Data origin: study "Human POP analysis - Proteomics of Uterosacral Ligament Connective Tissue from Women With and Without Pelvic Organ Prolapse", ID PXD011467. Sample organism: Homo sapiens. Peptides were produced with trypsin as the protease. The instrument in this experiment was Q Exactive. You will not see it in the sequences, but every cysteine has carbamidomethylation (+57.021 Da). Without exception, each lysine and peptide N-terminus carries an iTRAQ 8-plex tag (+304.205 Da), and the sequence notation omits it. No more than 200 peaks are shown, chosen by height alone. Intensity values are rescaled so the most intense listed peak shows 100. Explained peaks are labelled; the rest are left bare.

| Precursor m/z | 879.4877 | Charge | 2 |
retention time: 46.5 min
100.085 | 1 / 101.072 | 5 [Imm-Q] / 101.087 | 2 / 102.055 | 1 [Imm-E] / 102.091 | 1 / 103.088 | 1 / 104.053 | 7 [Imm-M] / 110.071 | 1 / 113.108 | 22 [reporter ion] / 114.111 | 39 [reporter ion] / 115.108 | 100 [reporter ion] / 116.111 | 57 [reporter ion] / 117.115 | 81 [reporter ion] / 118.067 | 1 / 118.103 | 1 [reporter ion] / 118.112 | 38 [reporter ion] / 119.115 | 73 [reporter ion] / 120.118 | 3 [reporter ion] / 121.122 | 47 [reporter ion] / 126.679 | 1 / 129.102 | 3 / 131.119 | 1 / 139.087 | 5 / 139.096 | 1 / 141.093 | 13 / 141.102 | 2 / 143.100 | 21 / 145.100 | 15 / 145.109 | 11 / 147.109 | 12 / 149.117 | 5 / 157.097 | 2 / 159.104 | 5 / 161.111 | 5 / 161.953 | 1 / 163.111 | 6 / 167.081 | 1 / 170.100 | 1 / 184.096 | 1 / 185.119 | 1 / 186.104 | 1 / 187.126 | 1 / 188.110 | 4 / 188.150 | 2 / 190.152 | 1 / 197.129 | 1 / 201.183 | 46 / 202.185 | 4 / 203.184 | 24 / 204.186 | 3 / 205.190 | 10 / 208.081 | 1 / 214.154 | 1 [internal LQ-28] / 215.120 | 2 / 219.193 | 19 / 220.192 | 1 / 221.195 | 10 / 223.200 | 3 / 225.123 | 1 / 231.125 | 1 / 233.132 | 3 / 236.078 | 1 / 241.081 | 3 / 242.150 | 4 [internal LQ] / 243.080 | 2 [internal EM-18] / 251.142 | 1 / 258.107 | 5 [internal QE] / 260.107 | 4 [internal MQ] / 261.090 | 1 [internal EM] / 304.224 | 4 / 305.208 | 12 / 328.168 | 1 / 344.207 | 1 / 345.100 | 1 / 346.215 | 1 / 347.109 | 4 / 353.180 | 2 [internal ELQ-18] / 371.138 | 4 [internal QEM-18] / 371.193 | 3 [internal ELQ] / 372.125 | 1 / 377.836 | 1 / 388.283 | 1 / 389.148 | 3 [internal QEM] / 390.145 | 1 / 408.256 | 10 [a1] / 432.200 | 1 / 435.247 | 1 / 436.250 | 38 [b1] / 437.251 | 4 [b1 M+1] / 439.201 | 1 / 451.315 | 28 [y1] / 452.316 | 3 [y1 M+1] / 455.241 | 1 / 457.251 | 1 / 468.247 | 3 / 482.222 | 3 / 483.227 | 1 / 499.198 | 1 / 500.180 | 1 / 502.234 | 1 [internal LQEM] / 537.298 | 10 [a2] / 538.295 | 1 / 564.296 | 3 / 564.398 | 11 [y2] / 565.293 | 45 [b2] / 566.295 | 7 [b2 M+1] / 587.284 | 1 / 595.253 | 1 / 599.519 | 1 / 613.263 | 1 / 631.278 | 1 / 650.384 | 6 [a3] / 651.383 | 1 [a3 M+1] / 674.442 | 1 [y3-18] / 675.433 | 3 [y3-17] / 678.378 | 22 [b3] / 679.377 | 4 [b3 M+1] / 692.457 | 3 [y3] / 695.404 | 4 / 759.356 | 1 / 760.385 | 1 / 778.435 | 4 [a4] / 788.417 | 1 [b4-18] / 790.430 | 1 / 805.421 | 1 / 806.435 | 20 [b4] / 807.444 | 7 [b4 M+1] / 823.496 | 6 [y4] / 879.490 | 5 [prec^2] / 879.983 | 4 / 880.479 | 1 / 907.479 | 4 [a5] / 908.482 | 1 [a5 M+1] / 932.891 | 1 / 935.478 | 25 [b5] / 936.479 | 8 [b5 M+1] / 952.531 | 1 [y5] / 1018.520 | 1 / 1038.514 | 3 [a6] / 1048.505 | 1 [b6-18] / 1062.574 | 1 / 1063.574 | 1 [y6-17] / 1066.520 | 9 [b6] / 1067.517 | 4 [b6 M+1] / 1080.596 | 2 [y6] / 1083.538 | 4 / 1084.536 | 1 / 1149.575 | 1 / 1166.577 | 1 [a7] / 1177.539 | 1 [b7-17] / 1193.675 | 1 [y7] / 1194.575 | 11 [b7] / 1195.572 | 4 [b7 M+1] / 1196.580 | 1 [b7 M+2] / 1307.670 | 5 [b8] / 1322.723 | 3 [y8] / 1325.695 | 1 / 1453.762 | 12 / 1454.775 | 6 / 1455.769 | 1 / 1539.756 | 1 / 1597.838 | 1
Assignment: MELQEMQLK
Estimated probability: 50%
Could also be: MEIQEMQLK (confidence 50%)
Leucine and isoleucine cannot be told apart here.
Measured neutral mass: 1756.961 Da